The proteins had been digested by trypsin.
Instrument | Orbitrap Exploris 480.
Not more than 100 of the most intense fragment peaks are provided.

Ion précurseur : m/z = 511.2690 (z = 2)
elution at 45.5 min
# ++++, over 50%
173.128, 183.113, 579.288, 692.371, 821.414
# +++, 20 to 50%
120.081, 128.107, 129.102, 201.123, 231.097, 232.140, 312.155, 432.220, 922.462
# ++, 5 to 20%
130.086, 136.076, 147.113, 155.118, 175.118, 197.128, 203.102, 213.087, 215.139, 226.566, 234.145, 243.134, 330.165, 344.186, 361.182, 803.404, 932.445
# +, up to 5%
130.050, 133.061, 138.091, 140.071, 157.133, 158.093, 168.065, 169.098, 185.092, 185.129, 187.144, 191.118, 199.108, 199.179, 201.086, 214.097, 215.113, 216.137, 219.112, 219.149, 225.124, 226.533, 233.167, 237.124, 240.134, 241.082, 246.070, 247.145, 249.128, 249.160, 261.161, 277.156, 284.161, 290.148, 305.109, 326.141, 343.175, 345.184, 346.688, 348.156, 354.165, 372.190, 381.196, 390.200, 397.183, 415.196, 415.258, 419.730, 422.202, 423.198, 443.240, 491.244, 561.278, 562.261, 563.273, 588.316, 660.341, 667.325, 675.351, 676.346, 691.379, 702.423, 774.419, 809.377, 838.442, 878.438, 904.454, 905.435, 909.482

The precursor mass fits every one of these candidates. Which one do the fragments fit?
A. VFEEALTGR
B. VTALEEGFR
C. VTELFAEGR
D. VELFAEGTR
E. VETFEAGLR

(C)
How many b and y ions does each candidate match? 4 for A, 4 for B, 12 for C, 2 for D and 5 for E.

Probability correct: 99%
Ions assigned: 120.081: F immonium, 158.093: y(1)-NH3, 173.128: a(2), 175.118: y(1), 183.113: b(2)-H2O, 191.118: internal FA-CO, 201.086: internal AE, 201.123: b(2), 203.102: internal TE-CO, 213.087: internal TE-H2O, 215.113: y(2)-NH3, 215.139: internal EL-CO, 219.112: internal FA, 225.124: internal EL-H2O, 231.097: internal TE, 232.140: y(2), 233.167: internal LF-CO, 243.134: internal EL, 261.161: internal LF, 290.148: y(5)++, 312.155: b(3)-H2O, 330.165: b(3), 343.175: y(3)-H2O, 346.688: y(6)++, 348.156: internal FAE, 361.182: y(3), 372.190: internal ELF-H2O, 390.200: internal ELF, 415.196: y(4)-NH3, 432.220: y(4), 561.278: y(5)-H2O, 562.261: y(5)-NH3, 579.288: y(5), 675.351: y(6)-NH3, 692.371: y(6), 803.404: y(7)-H2O, 821.414: y(7), 904.454: y(8)-H2O, 905.435: y(8)-NH3, 922.462: y(8)